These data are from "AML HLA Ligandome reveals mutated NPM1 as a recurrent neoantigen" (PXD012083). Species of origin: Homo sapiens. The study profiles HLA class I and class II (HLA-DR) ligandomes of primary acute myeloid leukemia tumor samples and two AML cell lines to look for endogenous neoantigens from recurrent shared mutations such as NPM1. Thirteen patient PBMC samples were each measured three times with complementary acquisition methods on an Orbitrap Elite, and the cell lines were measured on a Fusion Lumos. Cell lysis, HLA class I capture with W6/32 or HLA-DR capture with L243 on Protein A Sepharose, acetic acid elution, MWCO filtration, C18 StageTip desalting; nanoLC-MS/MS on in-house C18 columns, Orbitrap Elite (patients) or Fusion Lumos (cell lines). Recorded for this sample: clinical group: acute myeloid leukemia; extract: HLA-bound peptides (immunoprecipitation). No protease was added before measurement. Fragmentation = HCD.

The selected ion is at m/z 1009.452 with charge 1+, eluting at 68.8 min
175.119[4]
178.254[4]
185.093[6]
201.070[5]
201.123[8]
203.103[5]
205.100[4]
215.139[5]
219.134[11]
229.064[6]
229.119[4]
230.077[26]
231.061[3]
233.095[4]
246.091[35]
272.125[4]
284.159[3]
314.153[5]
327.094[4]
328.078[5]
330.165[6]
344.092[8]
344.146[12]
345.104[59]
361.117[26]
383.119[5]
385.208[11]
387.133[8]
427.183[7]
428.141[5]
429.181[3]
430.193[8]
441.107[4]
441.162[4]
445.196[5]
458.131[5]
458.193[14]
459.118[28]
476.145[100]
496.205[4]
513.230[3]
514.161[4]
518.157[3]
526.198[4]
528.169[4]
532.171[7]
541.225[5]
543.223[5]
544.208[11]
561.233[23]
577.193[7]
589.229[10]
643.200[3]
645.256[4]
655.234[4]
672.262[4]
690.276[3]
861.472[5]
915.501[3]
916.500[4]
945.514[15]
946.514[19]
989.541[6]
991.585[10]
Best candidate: MNDDITTSL 99%
Intensity explained: 53%
Backbone bonds with an ion: 6 of 8
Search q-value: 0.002
Marked peaks: 476.15 b4, 345.10 int. NDD, 246.09 b2, 459.12 b4-NH3, 361.12 b3, 561.23 a5, 344.15 int. DDI, 219.13 y2, 589.23 b5, 201.12 y2-H2O, 330.17 int. DIT, 458.13 b4-H2O, 445.20 int. DDIT, 672.26 b6-H2O, 690.28 b6